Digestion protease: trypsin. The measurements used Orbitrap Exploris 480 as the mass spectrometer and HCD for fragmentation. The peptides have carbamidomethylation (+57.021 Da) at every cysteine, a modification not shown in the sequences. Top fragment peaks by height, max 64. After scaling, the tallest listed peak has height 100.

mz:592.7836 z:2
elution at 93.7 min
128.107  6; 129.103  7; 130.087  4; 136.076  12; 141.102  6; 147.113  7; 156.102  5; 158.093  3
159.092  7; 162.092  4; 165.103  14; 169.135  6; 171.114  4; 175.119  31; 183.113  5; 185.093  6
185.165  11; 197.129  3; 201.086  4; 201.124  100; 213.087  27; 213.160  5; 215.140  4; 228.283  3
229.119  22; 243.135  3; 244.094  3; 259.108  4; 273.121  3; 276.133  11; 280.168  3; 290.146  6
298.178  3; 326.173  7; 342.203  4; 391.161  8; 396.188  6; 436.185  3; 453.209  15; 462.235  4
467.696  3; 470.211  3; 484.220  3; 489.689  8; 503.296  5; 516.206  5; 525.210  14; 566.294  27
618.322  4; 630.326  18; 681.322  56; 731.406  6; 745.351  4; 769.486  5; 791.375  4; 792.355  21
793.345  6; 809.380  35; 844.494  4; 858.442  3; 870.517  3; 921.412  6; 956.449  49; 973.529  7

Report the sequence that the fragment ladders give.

Since the precursor at m/z 592.7836 has charge 2+, its neutral mass is 1183.553 Da.

y ladder, read from the C-terminal end, beginning with water plus a proton (19.018):
y1 175.119: +156.101 = R
y2 290.146: +115.027 = D
y3 453.209: +163.063 = Y
y4 566.294: +113.085 = L/I
y5 681.322: +115.028 = D
y6 809.380: +128.058 = Q
y7 956.449: +147.069 = F
What remains between the final y ion and the whole peptide (MH+)? 228.11 = tentatively D + L/I, or E + V, or M + P, order unknown

That gives [228.11 Da]FQDLYDR; these steps do not settle the rest. L stands for leucine or isoleucine, which have the same mass.

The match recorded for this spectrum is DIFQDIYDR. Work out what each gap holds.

The gap of 228.11 is DI, calculated 228.111.
Whole peptide: calculated 1183.551 Da, measured 1183.553.

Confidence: high
Peak annotations: imm Y at 136.076, y1-NH3 at 158.093, y1 at 175.119, a2 at 201.124, b2 at 229.119, internal QD at 244.094, y2-NH3 at 273.121, internal FQ at 276.133, y2 at 290.146, internal FQD at 391.161, y6-H2O++ at 396.188, y3-NH3 at 436.185, y3 at 453.209, y7-NH3++ at 470.211, y4 at 566.294, y5 at 681.322, y6-H2O at 791.375, y6-NH3 at 792.355, y6 at 809.380, y7 at 956.449